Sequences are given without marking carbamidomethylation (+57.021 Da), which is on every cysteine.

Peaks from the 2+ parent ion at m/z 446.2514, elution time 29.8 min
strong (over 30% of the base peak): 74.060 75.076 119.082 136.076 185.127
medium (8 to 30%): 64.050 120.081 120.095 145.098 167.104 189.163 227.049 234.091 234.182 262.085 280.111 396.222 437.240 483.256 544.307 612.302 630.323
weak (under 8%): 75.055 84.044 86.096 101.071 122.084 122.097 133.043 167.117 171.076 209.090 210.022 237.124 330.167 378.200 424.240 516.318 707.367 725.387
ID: unassigned
Neutral mass: 890.488 Da

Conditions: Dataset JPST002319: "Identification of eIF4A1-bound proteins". Biological source: Homo sapiens. Conditions of this sample: strain: HEK293; material: cells; extract: streptavidin pulldown; silac mix: light naive cells vs heavy SBP-tagged eIF4A1-expressing cells. Cleaved with trypsin. MS/MS acquired on Q Exactive.